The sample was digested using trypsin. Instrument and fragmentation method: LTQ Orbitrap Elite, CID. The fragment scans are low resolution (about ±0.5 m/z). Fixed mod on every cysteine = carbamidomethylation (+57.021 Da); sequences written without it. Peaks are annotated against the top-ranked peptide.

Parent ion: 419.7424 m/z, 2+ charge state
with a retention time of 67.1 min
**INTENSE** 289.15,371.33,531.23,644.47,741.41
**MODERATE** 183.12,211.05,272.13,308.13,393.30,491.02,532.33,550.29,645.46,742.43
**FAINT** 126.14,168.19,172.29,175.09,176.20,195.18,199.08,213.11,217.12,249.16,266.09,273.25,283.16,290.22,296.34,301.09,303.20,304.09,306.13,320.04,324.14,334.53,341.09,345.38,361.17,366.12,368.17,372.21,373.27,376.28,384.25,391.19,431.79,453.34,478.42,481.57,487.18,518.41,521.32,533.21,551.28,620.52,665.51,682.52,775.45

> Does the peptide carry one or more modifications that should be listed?
No modification to report.

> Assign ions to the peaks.
y1 175.09, b2 195.18, y2-NH3 272.13, y2 289.15, b3 308.13, y6++ 371.33, a4 393.30, y4 531.23, b5 550.29, b5 M+1 551.28, y5 644.47, y5 M+1 645.46, y6 741.41, y6 M+1 742.43

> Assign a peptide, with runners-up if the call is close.
1. PPLIENR (prob. 98%)

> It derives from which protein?
Apolipoprotein B-100 (APOB, P04114), residues 954 to 960.

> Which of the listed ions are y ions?
y1, y2, y4, y5 and y6.

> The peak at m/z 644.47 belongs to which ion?
The m/z 644.47 peak is y5, meaning the last 5 residues (LIENR), charge 1+.